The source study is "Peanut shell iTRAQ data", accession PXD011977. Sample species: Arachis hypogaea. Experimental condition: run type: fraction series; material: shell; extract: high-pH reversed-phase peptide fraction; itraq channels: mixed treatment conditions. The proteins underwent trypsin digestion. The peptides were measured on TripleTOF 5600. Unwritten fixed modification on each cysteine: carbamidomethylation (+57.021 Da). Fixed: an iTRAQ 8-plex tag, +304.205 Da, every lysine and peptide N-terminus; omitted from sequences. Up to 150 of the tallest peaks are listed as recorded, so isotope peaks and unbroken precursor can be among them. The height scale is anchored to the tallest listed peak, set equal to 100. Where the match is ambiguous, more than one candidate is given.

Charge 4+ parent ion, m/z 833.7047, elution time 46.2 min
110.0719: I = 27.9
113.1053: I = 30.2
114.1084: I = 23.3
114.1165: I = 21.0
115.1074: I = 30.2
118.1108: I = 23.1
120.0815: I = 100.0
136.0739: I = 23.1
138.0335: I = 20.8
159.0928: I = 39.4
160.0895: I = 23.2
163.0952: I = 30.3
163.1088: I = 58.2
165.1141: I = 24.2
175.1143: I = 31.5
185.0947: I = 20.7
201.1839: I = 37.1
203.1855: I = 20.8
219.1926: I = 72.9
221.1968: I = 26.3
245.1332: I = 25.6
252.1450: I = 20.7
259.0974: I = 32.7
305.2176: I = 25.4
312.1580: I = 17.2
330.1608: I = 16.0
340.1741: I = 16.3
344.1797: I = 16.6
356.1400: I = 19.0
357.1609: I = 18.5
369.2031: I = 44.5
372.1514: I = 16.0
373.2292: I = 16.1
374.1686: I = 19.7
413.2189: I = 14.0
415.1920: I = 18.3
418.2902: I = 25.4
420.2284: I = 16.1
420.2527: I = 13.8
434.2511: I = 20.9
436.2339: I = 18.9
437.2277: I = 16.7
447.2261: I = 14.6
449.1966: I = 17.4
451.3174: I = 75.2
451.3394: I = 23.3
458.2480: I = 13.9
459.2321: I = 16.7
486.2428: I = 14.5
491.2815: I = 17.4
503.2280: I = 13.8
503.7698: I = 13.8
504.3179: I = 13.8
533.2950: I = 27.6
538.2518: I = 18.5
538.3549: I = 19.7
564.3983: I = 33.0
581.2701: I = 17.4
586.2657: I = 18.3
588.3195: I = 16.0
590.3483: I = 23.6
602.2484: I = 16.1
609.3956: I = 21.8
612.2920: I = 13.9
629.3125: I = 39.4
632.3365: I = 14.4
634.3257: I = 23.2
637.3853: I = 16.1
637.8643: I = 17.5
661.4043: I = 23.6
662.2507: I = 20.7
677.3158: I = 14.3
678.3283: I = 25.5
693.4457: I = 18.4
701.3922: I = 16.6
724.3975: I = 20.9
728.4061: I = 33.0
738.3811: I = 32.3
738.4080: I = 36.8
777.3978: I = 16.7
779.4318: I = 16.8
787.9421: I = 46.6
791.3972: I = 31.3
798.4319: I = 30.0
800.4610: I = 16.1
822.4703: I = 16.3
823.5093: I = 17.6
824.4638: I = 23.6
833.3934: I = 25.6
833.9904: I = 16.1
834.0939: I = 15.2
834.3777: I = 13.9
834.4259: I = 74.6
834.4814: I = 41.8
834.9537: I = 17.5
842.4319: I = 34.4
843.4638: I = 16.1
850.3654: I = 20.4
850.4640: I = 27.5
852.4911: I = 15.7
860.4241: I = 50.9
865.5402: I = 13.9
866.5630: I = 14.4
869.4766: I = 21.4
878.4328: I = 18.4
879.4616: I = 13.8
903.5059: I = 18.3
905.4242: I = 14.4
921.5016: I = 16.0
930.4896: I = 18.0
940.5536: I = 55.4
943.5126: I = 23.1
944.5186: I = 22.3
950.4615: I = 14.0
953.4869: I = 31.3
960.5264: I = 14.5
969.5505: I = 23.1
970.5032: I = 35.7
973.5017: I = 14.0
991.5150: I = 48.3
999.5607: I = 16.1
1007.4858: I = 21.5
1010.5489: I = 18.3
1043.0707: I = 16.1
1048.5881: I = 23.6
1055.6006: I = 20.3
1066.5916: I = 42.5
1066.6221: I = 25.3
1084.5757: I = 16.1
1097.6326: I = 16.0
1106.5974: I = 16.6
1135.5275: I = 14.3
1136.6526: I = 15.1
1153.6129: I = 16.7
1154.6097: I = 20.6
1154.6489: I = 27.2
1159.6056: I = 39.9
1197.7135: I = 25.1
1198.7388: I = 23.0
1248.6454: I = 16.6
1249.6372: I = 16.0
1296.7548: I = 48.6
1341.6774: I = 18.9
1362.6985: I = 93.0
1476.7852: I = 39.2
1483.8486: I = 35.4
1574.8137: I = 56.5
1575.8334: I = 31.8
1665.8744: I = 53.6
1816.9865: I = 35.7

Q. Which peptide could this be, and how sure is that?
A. DLGAHAHIENIVIESFQSPFEEIK
Estimated probability: 0.99
Lower-ranked matches: nothing close

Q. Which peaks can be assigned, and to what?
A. 110.07 = Imm-H; 113.11 = reporter; 114.11 = reporter; 114.12 = reporter; 115.11 = reporter; 118.11 = reporter; 374.17 = PFE internal; 451.32 = y1; 503.77 = b7(2+); 564.40 = y2; 590.35 = b3; 632.34 = y8-H2O(2+); 693.45 = y3; 738.41 = b11(2+); 779.43 = b12-NH3(2+); 787.94 = b12(2+); 798.43 = b5; 822.47 = y4; 869.48 = b6; 879.46 = y12(2+); 943.51 = b15-H2O(2+); 969.55 = y5; 1048.59 = y6-H2O; 1066.62 = y6; 1154.61 = y17-H2O(2+); 1248.65 = b9; 1362.70 = b10; 1816.99 = b14

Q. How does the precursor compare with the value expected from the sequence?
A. Error in ppm: +5.6 (calculated m/z 833.7000).

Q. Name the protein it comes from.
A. Cullin-associated NEDD8-dissociated protein 1 (Ahy_A01g000611, A0A445EL13), residues 845 to 868.